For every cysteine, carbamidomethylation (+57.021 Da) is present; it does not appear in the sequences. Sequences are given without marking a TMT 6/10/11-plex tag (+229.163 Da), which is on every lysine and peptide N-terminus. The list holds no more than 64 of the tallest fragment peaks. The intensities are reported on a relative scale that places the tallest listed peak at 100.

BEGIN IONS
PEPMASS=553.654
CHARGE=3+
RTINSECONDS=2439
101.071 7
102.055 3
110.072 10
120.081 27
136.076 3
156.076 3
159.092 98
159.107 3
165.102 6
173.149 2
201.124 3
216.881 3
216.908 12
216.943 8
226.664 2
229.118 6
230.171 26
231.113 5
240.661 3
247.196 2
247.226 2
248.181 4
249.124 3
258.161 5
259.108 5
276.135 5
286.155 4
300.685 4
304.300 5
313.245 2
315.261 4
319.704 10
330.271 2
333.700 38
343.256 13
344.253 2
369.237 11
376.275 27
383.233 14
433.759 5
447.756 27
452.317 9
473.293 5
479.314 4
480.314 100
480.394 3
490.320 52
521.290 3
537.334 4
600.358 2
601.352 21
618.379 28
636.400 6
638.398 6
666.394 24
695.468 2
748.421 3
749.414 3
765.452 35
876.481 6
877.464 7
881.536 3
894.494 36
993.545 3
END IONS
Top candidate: LHWVEFQNK (secure)
Mods: only the fixed ones | Elemental formula: C73[13C]8H121N17[15N]2O18 | Monoisotopic mass: 1657.9346 Da | Intensity explained: 82% | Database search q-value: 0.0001 | Order taken from the database: none
Annotated peaks: imm. Q 101.071 | imm. E 102.055 | imm. H 110.072 | imm. F 120.081 | imm. W 159.092 | internal-VE-CO 201.124 | internal-VE 229.118 | intact tag 230.171 | b(2)^2+ 240.661 | internal-WV-CO 258.161 | internal-FQ 276.135 | internal-WV 286.155 | a(1) 315.261 | b(3)^2+ 333.700 | b(1) 343.256 | y(1) 376.275 | b(4)^2+ 383.233 | b(5)^2+ 447.756 | a(2) 452.317 | y(2)-NH3 473.293 | b(2) 480.314 | y(2) 490.320 | b(6)^2+ 521.290 | y(3)-NH3 601.352 | y(3) 618.379 | a(3) 638.398 | b(3) 666.394 | y(4)-NH3 748.421 | b(4) 765.452 | y(5)-NH3 877.464 | b(5) 894.494 | y(6) 993.545

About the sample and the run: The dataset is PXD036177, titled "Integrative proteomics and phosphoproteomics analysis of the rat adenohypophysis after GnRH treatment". The biological source of the sample is Rattus norvegicus. The sample: material: adenohypophysis; multiplexed conditions: negative control and GnRH (gonadorelin) treated. Proteolysis: trypsin. The peptide ions were fragmented by HCD; the mass spectrometer was Q Exactive HF.